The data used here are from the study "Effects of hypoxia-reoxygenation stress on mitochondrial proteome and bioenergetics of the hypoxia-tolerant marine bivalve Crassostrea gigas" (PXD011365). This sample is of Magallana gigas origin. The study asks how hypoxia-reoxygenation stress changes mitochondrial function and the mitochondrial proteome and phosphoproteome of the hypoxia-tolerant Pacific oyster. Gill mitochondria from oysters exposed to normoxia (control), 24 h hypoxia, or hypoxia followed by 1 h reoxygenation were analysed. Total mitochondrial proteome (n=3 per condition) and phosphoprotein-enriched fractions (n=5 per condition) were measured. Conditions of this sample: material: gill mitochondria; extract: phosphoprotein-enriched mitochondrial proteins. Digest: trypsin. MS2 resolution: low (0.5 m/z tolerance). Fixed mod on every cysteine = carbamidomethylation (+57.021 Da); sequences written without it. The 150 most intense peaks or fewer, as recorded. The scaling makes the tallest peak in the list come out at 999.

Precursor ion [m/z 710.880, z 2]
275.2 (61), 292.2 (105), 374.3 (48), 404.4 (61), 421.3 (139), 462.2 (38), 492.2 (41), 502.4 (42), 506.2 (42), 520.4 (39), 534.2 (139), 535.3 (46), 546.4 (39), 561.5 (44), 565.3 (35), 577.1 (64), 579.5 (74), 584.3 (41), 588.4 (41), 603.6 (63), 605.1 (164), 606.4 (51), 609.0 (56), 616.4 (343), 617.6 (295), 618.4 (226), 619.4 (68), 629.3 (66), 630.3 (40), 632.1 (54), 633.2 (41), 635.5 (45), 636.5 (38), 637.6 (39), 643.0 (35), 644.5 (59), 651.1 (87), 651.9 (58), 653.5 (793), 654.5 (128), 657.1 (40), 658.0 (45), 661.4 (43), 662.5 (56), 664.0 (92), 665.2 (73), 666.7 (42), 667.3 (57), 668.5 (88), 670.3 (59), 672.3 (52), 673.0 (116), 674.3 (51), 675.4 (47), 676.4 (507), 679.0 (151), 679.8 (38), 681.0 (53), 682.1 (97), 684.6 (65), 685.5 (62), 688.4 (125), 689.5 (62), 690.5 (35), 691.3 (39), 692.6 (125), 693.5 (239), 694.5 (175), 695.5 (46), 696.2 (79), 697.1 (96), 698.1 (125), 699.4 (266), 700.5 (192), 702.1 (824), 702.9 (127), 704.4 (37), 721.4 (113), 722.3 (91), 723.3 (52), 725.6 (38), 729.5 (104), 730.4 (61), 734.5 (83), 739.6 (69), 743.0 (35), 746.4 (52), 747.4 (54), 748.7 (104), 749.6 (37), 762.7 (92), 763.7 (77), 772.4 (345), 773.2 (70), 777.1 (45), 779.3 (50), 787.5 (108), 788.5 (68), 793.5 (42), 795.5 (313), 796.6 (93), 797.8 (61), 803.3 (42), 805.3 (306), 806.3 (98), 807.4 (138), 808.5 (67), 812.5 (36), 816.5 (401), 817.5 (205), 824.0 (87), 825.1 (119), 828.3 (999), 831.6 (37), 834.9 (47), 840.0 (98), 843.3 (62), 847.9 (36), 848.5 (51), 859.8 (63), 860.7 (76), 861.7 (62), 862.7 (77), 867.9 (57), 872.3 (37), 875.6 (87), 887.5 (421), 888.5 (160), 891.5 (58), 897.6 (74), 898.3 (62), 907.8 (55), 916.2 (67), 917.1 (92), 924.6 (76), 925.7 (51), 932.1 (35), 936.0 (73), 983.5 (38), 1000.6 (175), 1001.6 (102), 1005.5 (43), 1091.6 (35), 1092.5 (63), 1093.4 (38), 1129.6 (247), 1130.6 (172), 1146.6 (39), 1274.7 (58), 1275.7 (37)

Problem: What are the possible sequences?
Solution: YQEIASINQVQK, 0.90

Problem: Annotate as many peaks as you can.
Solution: 702.1 prec-H2O²⁺, 887.5 y8, 816.5 y7, 616.4 y5, 805.3 b7, 1129.6 y10, 817.5 y7 M+1, 1000.6 y9, 1130.6 y10 M+1, 888.5 y8 M+1, 421.3 b3, 534.2 b4, 292.2 b2, 729.5 y6, 1001.6 y9 M+1, 806.3 b7 M+1, 730.4 y6 M+1, 1274.7 b11, 374.3 y3, 535.3 b4 M+1, 502.4 y4, 506.2 a4, 588.4 b5-NH3, 1146.6 b10, 983.5 y9-NH3, 1275.7 b11 M+1

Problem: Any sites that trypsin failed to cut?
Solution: No site was missed.

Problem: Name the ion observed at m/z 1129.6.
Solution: The ion at m/z 1129.6 is y10, corresponding to the last 10 residues (EIASINQVQK), charge 1+.